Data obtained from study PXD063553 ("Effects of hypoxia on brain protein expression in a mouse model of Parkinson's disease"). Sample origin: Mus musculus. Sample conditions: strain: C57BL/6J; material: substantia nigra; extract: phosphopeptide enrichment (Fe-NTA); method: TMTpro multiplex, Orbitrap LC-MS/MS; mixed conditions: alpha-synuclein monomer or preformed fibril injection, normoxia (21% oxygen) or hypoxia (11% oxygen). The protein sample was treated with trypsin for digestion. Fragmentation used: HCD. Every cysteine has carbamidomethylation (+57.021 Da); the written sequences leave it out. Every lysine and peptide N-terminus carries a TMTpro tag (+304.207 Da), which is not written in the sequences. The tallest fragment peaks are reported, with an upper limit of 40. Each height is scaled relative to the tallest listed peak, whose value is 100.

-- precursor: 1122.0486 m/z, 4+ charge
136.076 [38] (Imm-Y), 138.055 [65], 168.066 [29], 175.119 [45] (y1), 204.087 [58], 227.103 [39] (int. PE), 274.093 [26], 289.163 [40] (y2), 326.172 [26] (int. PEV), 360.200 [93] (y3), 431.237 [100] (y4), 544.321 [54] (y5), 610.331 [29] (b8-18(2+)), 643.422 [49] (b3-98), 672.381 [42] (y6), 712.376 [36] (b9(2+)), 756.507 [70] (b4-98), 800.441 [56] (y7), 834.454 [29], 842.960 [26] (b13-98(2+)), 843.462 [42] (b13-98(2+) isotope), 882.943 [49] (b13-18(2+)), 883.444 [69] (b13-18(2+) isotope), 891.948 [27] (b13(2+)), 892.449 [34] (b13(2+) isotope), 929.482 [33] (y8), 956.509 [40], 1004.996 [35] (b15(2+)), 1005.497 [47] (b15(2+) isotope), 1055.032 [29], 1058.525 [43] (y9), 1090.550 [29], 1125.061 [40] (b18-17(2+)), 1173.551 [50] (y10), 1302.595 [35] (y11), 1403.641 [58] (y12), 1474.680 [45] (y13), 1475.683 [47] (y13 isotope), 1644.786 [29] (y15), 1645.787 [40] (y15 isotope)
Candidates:
- RLS[Phospho]LPNTAWGSQSPEVASYGGGAAVGLATEDEEQQLAANR 50%
- RLSLPNT[Phospho]AWGSQSPEVASYGGGAAVGLATEDEEQQLAANR 15%
- RLSLPNTAWGSQS[Phospho]PEVASYGGGAAVGLATEDEEQQLAANR 15%
- RLSLPNTAWGS[Phospho]QSPEVASYGGGAAVGLATEDEEQQLAANR 5%
Organism: Mus musculus